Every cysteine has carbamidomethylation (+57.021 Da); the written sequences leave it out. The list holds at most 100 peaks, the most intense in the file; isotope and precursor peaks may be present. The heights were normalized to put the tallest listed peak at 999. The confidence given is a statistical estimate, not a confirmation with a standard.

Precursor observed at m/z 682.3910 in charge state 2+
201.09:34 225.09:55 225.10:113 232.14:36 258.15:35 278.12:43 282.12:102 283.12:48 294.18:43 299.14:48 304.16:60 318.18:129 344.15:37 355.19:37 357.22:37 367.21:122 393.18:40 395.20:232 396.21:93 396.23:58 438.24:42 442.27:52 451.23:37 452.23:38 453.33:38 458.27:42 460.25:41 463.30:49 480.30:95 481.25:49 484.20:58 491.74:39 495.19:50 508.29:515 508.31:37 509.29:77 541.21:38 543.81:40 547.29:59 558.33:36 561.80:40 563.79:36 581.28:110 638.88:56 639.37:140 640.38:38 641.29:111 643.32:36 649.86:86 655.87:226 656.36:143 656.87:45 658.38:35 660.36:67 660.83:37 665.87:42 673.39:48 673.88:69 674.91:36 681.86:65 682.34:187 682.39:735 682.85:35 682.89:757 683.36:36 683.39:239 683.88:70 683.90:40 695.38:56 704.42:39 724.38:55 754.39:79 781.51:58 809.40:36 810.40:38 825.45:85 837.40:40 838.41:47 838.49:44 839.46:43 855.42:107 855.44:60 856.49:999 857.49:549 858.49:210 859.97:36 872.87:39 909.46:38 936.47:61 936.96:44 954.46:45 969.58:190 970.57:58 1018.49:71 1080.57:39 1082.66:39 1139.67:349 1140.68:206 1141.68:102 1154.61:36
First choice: SHGILPVLSLDGR - good, 90% / SHGLLPVLSLDGR - speculative, 10%
These differ only by I and L, which have the same mass.
Error: +4.0 ppm
Intensity explained: 58%
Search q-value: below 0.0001
Order taken from the database: P6-V7, L10-D11, G12-R13
Fragment matches, assuming the first: 225.10: b2, 232.14: y2, 282.12: b3, 367.21: a4, 395.20: b4, 396.21: b4 M+1, 460.25: y4, 480.30: a5, 508.29: b5, 509.29: b5 M+1, 547.29: y5, 638.88: y12^2, 660.36: y6, 673.39: precursor-18^2, 673.88: precursor-17^2, 682.39: precursor^2, 682.89: precursor^2 M+1, 683.39: precursor^2 M+2, 704.42: b7, 838.49: y8-18, 839.46: y8-17, 856.49: y8, 857.49: y8 M+1, 858.49: y8 M+2, 969.58: y9, 970.57: y9 M+1, 1082.66: y10, 1139.67: y11

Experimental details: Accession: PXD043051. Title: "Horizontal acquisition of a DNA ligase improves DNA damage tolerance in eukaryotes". The sample analysed here came from Adineta vaga. Sample details: material: whole animal soluble protein extract. For digestion, trypsin was used. Analysis was carried out on timsTOF Pro.